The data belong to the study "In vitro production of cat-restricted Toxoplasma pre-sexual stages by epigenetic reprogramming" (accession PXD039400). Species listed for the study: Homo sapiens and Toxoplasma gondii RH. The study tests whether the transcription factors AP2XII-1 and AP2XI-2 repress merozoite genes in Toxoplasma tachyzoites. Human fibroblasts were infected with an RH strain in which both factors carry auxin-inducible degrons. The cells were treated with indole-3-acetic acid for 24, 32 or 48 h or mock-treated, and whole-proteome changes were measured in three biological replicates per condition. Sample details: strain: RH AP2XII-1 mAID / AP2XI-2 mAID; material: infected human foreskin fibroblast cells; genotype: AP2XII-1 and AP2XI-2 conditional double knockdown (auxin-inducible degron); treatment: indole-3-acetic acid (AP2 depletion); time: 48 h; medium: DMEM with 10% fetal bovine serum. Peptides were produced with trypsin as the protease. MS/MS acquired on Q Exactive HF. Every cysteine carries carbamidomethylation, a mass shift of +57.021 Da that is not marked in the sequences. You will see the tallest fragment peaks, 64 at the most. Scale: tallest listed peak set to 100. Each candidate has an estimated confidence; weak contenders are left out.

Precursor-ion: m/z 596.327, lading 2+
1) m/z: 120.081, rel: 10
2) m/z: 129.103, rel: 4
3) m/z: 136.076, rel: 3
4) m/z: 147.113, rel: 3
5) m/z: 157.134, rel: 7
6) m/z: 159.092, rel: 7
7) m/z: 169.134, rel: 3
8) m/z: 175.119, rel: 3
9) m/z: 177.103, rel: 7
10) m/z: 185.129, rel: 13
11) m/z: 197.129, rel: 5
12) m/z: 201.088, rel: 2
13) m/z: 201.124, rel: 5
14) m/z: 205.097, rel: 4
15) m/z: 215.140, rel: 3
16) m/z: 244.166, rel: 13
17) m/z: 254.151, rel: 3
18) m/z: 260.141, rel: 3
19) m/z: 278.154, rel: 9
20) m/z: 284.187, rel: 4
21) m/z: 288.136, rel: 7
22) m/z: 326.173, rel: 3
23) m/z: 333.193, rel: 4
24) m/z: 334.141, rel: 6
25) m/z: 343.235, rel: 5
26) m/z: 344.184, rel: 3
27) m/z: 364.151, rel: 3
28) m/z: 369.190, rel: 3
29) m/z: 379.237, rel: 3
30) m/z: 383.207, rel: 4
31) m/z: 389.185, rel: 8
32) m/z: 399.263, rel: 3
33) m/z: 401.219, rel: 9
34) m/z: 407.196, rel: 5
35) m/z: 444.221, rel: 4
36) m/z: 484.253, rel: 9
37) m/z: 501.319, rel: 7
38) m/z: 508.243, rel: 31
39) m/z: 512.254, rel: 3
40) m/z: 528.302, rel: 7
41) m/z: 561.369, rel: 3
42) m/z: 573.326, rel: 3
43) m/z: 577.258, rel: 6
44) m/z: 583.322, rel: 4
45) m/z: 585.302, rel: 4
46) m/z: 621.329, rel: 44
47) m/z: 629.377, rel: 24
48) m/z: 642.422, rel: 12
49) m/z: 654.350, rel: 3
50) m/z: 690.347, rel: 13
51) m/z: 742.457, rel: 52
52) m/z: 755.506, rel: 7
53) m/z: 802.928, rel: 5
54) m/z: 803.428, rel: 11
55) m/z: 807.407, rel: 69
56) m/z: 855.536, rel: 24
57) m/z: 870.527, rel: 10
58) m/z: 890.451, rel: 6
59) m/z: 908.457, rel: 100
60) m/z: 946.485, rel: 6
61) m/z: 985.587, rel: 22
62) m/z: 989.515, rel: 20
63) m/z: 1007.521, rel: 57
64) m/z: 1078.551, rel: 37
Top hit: LAVTWLTEMK
Chance of being right: 99%
Molecular formula: C55H90N12O15S
Matched intensity: 59%
Backbone bonds with an ion: 9 of 9
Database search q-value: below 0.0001
Protein: 26S proteasome non-ATPase regulatory subunit,putative (BN1205_073380, B9PKI5)
Position in protein: 130-139
Precursor neutral mass: 1190.639 Da
Fragment annotation:
y7: 908.457
y6: 807.407
y8: 1007.521
y5: 621.329
y9: 1078.551
y4: 508.243
y8-H2O: 989.515
b2: 185.129
int(TWL): 401.219
y2: 278.154
y3-H2O: 389.185
int(TW): 288.136
a2: 157.134
imm(W): 159.092
y7-H2O: 890.451
int(VT): 201.124
y3: 407.196
int(LT-H2O): 197.129
y1-H2O: 129.103
int(TWL-H2O): 383.207
y1: 147.113
int(LT): 215.140
y2-H2O: 260.141
int(LTE): 344.184
int(LTE-H2O): 326.173
Likely co-fragmented peptide: GFEILQVNLR, charge 2, m/z 594.84; its peaks: y1 175.119, b2 205.097, b3 334.141, y5 629.377, y6 742.457, y7 855.536